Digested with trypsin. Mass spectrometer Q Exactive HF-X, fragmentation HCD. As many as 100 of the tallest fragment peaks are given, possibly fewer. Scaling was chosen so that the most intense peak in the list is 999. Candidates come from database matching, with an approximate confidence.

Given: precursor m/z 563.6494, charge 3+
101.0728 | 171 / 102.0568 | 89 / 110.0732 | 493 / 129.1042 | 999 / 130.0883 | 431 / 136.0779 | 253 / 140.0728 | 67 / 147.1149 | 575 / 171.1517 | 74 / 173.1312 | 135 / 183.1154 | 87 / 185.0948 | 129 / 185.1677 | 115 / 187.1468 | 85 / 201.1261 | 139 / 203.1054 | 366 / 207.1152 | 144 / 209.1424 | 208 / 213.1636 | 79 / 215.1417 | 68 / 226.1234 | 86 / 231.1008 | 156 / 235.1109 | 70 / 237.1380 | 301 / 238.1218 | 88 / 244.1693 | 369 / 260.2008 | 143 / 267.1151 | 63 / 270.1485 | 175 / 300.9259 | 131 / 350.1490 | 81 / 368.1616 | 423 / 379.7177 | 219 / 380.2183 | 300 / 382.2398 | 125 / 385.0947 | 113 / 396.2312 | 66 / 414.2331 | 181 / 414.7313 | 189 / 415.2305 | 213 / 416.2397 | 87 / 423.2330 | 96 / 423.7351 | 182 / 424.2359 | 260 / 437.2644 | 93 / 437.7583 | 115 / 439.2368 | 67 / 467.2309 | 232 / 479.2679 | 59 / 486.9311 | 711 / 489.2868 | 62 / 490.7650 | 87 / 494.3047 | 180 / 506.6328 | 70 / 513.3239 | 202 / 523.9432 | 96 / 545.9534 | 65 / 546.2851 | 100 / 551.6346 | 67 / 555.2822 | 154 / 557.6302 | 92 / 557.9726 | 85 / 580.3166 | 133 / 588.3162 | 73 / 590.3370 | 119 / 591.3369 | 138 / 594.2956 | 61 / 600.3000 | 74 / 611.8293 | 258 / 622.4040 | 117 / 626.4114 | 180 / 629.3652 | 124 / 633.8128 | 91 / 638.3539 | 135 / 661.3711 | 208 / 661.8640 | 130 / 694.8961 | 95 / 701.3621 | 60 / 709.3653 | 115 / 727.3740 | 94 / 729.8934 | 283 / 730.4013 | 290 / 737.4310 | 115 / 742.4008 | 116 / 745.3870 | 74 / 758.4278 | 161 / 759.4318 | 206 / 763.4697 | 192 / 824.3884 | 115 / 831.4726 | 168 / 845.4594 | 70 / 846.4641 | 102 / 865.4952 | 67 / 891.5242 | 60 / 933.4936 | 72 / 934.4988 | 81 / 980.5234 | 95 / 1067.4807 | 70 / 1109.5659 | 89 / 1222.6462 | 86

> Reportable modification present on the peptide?
No.

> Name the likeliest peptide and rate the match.
#1 GDKLTETLTTQKEPK [99%]

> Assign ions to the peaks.
101.0728 imm. Q | 102.0568 imm. E | 129.1042 y1-H2O | 130.0883 y1-NH3 | 147.1149 y1 | 244.1693 y2 | 396.2312 b4-H2O | 414.2331 b4 | 416.2397 y7(2+) | 557.9726 precursor-NH3(3+) | 629.3652 y5 | 638.3539 y11(2+) | 694.8961 y12(2+) | 727.3740 b7-H2O | 745.3870 b7 | 831.4726 y7
Probably co-isolated: TEHVIEDQDKAYLK, charge 3, m/z 563.63; its peaks: 231.1008 b2 | 260.2008 y2 | 368.1616 b3 | 467.2309 b4 | 494.3047 y4 | 580.3166 b5 | 622.4040 y5 | 709.3653 b6 | 737.4310 y6 | 824.3884 b7 | 865.4952 y7 | 980.5234 y8 | 1067.4807 b9 | 1109.5659 y9 | 1222.6462 y10